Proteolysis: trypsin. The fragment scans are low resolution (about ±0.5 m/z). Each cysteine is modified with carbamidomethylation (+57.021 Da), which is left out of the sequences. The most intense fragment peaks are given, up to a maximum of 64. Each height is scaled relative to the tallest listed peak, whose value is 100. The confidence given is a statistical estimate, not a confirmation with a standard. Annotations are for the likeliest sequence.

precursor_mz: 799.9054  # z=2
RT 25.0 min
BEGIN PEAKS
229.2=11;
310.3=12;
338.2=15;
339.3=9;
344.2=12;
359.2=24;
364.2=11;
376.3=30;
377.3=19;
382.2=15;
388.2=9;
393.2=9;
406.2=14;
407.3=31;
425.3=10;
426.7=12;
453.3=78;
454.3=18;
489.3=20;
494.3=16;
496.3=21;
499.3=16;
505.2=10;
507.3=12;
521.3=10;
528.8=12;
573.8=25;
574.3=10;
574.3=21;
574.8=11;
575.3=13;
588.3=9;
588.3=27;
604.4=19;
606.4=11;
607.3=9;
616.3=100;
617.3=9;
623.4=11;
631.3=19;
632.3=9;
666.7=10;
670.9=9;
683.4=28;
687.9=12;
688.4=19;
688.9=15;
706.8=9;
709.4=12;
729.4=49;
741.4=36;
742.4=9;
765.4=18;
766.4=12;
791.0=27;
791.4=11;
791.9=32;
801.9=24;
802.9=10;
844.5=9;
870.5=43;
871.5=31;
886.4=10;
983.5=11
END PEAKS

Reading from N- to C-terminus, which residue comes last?
Lysine (K)

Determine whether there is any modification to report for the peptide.
Yes, modified as follows: cyclisation to pyroglutamate on the N-terminus.

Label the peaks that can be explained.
[(376.3, "y3"), (489.3, "y4"), (604.4, "y5"), (741.4, "y6"), (870.5, "y7"), (983.5, "y8"), (573.8, "y9^2"), (631.3, "y10^2"), (687.9, "y11^2"), (338.2, "b3"), (453.3, "b4"), (616.3, "b5"), (729.4, "b6"), (359.2, "y3-17"), (310.3, "a3"), (425.3, "a4"), (588.3, "a5"), (791.0, "parent-18^2"), (454.3, "b4 iso1"), (617.3, "b5 iso1"), (742.4, "y6 iso1"), (871.5, "y7 iso1")]

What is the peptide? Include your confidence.
(pyro)-QILDYIEHDLQTK
Reliability: high

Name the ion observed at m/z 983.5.
m/z: 983.5 | Ion: y8 | Description: the last 8 residues (IEHDLQTK), charge 1+

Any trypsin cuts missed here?
Missed cleavages: none.